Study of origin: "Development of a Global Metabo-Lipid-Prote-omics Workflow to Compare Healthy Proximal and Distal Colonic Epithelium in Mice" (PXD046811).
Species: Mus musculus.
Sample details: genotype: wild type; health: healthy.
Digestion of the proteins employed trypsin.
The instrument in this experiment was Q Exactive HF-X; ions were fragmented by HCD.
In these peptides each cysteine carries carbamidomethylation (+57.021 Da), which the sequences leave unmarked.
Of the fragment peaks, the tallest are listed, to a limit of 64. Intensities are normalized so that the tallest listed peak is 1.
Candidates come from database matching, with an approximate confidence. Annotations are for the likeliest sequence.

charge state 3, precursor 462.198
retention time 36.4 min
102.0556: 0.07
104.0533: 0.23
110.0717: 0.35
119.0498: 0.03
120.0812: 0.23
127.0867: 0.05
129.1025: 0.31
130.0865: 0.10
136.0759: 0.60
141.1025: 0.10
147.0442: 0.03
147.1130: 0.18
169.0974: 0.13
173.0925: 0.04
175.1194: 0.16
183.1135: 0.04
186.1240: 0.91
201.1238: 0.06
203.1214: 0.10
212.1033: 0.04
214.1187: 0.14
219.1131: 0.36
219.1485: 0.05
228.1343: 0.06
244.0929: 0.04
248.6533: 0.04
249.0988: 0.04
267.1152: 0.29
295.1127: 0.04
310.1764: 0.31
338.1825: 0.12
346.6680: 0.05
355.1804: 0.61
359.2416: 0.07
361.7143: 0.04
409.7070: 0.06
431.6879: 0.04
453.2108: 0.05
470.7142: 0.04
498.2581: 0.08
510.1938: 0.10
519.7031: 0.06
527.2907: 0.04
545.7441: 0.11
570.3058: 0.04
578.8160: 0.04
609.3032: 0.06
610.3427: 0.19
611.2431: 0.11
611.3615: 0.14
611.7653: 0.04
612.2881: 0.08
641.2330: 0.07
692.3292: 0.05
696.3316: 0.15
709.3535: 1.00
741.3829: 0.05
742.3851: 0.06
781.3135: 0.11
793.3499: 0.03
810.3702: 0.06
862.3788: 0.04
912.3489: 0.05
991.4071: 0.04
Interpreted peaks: immonium E = 102.0556, immonium M = 104.0533, immonium H = 110.0717, y1-H2O = 129.1025, y1-NH3 = 130.0865, immonium Y = 136.0759, y1 = 147.1130, a2 = 267.1152, b2 = 295.1127, y2 = 310.1764, y7^2+ = 431.6879, y9^2+ = 545.7441, y8 = 991.4071
Shortlist:
1. YMVENHGEDYK	90%
Modified residues: none | Molecular formula: C60H85N15O21S | Theoretical neutral mass: 1383.5765 Da | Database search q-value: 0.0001 | Protein match: Nucleolar protein 16 (Nop16, Q9CPT5) | Organism: Mus musculus
Apparently also in the isolation window: HEAGDMMGGHAIR (3+), giving y1 = 175.1194, y3 = 359.2416, b5 = 510.1938, y6 = 610.3427, b6 = 641.2330, y7 = 741.3829